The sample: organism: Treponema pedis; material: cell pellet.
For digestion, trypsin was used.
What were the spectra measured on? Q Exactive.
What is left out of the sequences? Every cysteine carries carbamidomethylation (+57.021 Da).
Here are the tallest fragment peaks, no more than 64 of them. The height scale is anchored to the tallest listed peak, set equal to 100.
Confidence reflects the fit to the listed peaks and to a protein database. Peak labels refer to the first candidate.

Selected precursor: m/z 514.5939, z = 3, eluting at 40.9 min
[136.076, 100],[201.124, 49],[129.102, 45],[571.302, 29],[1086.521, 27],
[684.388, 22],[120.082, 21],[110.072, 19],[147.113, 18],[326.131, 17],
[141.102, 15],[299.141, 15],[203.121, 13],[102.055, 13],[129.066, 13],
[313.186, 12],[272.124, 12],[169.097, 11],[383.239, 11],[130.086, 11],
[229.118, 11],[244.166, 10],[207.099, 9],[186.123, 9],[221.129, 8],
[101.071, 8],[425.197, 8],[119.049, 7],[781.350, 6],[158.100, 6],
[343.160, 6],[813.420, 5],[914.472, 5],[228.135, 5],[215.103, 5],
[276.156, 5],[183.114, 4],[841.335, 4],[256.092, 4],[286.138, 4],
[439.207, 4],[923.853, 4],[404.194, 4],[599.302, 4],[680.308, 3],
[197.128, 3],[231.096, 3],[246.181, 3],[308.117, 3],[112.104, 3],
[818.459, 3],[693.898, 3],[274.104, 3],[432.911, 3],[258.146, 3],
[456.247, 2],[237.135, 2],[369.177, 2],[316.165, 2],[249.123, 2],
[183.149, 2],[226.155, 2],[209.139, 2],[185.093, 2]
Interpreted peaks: 101.071 a2, 102.055 imm(E), 110.072 imm(H), 129.066 b2, 129.102 y1-H2O, 130.086 y1-NH3, 147.113 y1, 228.135 b3, 246.181 y2, 256.092 internal-GDT-H2O, 272.124 internal-GVD, 274.104 internal-GDT, 286.138 internal-DIG, 326.131 internal-GMH, 343.160 b4, 383.239 y3, 425.197 internal-GMHV, 456.247 b5, 571.302 y5, 684.388 y6, 813.420 y7, 914.472 y8, 1086.521 y10
Assignment: AGVDIGDTEIGMHVK
Confidence: 0.99
PTMs: none
Elemental formula: C65H108N18O23S
Precursor error: +2.8 ppm
Source protein: UPF0340 protein TPE_2098 (TPE_2098, S5ZPP3)
Protein positions: 136-150
Observed mass: 1540.760 Da
Order not fixed by the main ion series: A1-G2, G6-D7, G11-M12